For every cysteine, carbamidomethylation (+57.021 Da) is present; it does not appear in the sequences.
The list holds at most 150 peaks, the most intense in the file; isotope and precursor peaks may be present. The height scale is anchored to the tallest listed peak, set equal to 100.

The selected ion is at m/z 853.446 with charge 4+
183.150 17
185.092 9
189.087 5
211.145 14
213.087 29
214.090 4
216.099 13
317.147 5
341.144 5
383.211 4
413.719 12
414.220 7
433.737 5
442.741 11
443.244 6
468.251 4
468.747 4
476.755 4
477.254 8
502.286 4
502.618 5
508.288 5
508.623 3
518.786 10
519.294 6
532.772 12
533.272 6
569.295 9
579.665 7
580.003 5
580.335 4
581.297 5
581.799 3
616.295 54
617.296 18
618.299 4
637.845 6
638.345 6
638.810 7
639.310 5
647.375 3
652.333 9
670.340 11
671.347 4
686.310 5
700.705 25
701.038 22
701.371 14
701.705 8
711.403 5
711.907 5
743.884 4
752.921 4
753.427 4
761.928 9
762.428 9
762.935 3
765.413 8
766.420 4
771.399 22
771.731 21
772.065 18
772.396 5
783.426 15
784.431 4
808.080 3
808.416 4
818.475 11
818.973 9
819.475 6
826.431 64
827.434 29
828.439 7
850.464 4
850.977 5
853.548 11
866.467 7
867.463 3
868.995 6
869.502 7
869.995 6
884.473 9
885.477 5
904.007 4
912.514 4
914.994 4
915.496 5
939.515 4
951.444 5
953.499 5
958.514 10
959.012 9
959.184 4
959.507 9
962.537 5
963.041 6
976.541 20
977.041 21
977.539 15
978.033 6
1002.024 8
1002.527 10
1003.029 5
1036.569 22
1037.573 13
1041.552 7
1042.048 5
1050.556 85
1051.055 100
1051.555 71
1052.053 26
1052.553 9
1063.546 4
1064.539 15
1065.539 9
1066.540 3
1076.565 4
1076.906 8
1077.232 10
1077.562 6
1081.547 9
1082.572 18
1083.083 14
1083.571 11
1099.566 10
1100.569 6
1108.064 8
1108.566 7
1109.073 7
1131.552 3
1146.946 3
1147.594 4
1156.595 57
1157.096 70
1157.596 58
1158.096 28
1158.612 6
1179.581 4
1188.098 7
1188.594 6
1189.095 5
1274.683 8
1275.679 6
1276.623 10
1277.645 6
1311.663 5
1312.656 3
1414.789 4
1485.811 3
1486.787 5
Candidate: PLTQQ(deam)TLTSQPDPSSEERPPALPLPLPGGEEK
Confidence in the match: fairly confident
Could also be: PLTQ(deam)QTLTSQPDPSSEERPPALPLPLPGGEEK [doubtful]
The site of the modification is ambiguous.
Modified residues: deamidation on Q5
Source protein: Synaptotagmin-3 (SYT3, Q9BQG1)
Location: 232-263
Neutral mass: 3409.755 Da
Fragment assignments, assuming the first:
183.150: a2
185.092: internal-PS
189.087: internal-TS
211.145: b2
213.087: internal-PD
214.090: internal-PD isotope
216.099: internal-SQ
317.147: internal-TSQ
341.144: internal-QPD
413.719: y8^2
414.220: y8^2 isotope
518.786: y10^2
569.295: b5
616.295: y6
617.296: y6 isotope
618.299: y6 2nd isotope
652.333: b6-18
670.340: b6
671.347: b6 isotope
686.310: internal-PSSEER
700.705: y20^3
701.038: y20^3 isotope
701.371: y20^3 2nd isotope
701.705: y20^3 3rd isotope
765.413: b7-18
766.420: b7-18 isotope
771.399: y22^3
771.731: y22^3 isotope
772.065: y22^3 2nd isotope
772.396: y22^3 3rd isotope
783.426: b7
784.431: b7 isotope
826.431: y8
827.434: y8 isotope
828.439: y8 2nd isotope
850.464: y16^2
866.467: b8-18
867.463: b8-18 isotope
884.473: b8
885.477: b8 isotope
914.994: y17^2
915.496: y17^2 isotope
939.515: y9
953.499: b9-18
958.514: y18^2
959.012: y18^2 isotope
959.507: y18^2 2nd isotope
1002.024: y19^2
1002.527: y19^2 isotope
1003.029: y19^2 2nd isotope
1036.569: y10
1037.573: y10 isotope
1041.552: y20-18^2
1042.048: y20-18^2 isotope
1050.556: y20^2
1051.055: y20^2 isotope
1051.555: y20^2 2nd isotope
1052.053: y20^2 3rd isotope
1081.547: b10-18
1099.566: b10
1100.569: b10 isotope
1108.064: y21^2
1108.566: y21^2 isotope
1109.073: y21^2 2nd isotope
1131.552: b21^2
1147.594: y22-18^2
1156.595: y22^2
1157.096: y22^2 isotope
1157.596: y22^2 2nd isotope
1158.096: y22^2 3rd isotope
1179.581: b11-17
1188.098: b22^2
1188.594: b22^2 isotope
1189.095: b22^2 2nd isotope
1311.663: b12
1312.656: b12 isotope
1414.789: y14

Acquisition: Organism of origin: Homo sapiens. Digestion of the proteins employed trypsin. The data were collected using HCD fragmentation.